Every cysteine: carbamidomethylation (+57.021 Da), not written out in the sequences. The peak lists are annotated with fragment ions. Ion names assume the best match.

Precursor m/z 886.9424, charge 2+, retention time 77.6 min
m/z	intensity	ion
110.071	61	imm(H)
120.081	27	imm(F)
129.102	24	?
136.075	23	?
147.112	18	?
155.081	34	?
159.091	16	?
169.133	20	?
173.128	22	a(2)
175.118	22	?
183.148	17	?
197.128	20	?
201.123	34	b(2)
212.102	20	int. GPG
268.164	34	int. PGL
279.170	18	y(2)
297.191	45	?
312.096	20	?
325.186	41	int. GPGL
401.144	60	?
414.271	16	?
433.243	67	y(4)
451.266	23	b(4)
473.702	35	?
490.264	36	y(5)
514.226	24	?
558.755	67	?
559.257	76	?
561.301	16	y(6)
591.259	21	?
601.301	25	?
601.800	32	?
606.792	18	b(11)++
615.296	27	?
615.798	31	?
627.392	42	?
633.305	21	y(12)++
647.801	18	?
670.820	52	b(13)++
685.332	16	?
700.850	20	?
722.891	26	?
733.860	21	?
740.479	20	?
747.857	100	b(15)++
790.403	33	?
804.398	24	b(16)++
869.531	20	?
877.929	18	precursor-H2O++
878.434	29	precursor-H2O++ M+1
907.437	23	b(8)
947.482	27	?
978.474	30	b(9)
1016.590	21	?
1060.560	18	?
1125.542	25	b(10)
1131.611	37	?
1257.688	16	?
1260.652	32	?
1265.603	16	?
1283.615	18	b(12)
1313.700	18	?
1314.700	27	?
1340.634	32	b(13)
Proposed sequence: SLLHGDFHAFSAGPGLF
Estimated probability: 99%
Modified residues: none
Molecular formula: C84H117N21O22
Precursor mass error: +1.2 ppm
Share of listed intensity explained: 42%
Bonds covered: 11 of 16
Protein match: Amino acid transporter heavy chain SLC3A2 (SLC3A2, P08195)
Organism: Homo sapiens
Specificity: one end was not made by the enzyme

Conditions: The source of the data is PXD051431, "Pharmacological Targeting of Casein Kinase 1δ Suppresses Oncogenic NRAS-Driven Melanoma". The biological source of the sample is Homo sapiens. Experimental condition: material: cells; treatment: bait: FLAG-S-USP46; extract: tandem affinity purification (anti-FLAG then S-protein). The sample was digested using trypsin. Which instrument and fragmentation? Q Exactive and HCD.